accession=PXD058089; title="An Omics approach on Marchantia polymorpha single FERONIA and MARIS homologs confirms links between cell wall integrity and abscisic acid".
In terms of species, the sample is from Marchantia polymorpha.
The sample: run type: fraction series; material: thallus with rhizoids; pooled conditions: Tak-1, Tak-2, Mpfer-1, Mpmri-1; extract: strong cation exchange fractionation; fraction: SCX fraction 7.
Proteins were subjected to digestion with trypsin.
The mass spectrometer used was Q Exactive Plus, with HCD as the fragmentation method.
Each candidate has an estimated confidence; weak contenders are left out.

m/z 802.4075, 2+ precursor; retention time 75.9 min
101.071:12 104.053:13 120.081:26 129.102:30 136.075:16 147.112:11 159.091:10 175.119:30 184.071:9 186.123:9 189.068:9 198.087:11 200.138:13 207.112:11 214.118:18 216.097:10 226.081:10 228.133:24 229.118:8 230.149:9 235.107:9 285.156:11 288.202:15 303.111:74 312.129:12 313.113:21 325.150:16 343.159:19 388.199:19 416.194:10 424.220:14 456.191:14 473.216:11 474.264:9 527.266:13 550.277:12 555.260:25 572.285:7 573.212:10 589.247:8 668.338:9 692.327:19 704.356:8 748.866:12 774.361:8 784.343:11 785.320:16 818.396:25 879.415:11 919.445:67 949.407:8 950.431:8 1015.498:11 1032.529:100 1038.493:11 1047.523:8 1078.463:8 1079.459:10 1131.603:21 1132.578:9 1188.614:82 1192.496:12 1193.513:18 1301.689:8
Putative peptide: MGNLGVLTNTEGEIR 99%
Modifications: none
Calculated monoisotopic mass: 1602.8036 Da
Precursor mass error: -1.9 ppm
Share of listed intensity explained: 57%
Cleavages seen: 11 of 14
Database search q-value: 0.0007
Neutral mass: 1602.800 Da
Order not fixed by the main ion series: M1-G2, T10-E11, G12-E13
Explained peaks: y1 175.119, y2 288.202, y4 474.264, y6 704.356, y7 818.396, y8 919.445, y9 1032.529, y10 1131.603, y11 1188.614, y12 1301.689, b2 189.068, b3 303.111, b4 416.194, b5 473.216, b6 572.285, y9-NH3 1015.498, b5-NH3 456.191, b6-NH3 555.260, b7-NH3 668.338, a4 388.199, internal-TN-H2O 198.087, internal-NL-CO 200.138, internal-TN 216.097, internal-NL 228.133, internal-GNL 285.156, imm M 104.053